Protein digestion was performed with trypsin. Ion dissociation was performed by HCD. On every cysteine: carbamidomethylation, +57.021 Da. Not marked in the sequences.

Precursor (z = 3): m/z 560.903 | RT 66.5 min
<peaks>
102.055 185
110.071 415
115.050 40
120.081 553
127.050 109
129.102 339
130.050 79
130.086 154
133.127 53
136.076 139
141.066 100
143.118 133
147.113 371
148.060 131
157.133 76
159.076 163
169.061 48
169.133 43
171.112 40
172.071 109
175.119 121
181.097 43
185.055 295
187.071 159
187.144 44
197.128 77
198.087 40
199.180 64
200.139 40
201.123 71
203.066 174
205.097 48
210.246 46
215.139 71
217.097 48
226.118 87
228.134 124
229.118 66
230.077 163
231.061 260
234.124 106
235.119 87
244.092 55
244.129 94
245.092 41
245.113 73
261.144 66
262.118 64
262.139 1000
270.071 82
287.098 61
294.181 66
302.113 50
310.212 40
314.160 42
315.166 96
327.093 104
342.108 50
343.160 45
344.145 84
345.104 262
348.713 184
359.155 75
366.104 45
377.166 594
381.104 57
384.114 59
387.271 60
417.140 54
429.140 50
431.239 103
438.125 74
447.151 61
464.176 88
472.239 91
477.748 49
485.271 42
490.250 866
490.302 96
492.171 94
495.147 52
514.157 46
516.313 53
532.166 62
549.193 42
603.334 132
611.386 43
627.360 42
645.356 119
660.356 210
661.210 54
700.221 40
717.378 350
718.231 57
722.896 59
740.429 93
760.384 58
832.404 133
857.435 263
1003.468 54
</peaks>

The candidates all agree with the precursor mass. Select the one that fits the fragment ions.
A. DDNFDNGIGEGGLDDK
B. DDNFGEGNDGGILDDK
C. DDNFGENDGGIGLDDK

Candidate B.

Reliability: 99%
Ion assignments:
* 102.055 = imm. E
* 115.050 = int GG
* 120.081 = imm. F
* 129.102 = y1-H2O
* 130.086 = y1-NH3
* 143.118 = int GI-CO
* 147.113 = y1
* 159.076 = int GE-CO
* 169.061 = int GE-H2O
* 171.112 = int GI
* 172.071 = int GN
* 187.071 = int GE
* 201.123 = int LD-CO
* 203.066 = a2
* 205.097 = int FG
* 228.134 = int GGI
* 229.118 = int LD
* 230.077 = int DN
* 231.061 = b2
* 234.124 = int NF-CO
* 244.092 = int GEG
* 244.129 = y2-H2O
* 245.113 = y2-NH3
* 262.118 = int NF
* 262.139 = y2
* 287.098 = int GND
* 327.093 = b3-H2O
* 343.160 = int DGGI
* 344.145 = int LDD
* 345.104 = b3
* 359.155 = y3-H2O
* 377.166 = y3
* 464.176 = a4
* 472.239 = y4-H2O
* 490.250 = y4
* 492.171 = b4
* 532.166 = b5-NH3
* 549.193 = b5
* 603.334 = y5
* 660.356 = y6
* 661.210 = b6-NH3
* 717.378 = y7
* 718.231 = b7-NH3
* 832.404 = y8
* 1003.468 = y10